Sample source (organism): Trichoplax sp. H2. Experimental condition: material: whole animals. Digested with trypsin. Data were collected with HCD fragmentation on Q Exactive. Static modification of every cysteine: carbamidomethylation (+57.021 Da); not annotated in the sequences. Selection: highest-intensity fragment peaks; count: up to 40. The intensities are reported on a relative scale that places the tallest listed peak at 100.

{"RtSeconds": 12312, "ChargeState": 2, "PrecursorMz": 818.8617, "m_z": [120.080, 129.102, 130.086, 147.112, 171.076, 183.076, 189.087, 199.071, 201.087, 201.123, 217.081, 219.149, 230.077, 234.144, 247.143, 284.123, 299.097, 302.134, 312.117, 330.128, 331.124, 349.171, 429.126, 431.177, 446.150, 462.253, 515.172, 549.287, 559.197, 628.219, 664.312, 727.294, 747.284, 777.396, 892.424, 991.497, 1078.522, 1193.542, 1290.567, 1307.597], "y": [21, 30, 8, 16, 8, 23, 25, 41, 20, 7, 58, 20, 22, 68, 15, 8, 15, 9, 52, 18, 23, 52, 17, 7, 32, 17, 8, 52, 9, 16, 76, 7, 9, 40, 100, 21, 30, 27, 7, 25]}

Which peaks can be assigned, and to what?
129.102 is y1-18, 130.086 is y1-17, 147.112 is y1, 183.076 is b2-18, 189.087 is int. SE-28, 199.071 is int. SE-18, 201.087 is b2, 201.123 is int. SL, 217.081 is int. SE, 230.077 is int. ND, 234.144 is y2, 302.134 is a3, 312.117 is b3-18, 330.128 is b3, 331.124 is int. SEN, 349.171 is y3, 431.177 is int. DIDS, 446.150 is int. SEND, 462.253 is y4, 549.287 is y5, 559.197 is b5, 628.219 is b6-18, 664.312 is y6, 727.294 is b7-18, 777.396 is y7, 892.424 is y8, 991.497 is y9, 1078.522 is y10, 1193.542 is y11, 1290.567 is y12-17, 1307.597 is y12

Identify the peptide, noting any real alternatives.
[+42.0106]-ASENDSVDIDSLDSK (prob. 99%)

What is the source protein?
Uncharacterized protein (TRIADDRAFT_64182, B3S4P9, Trichoplax adhaerens), residues 2 to 16.

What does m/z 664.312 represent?
m/z 664.312: y6, the last 6 residues (DSLDSK), charge 1+.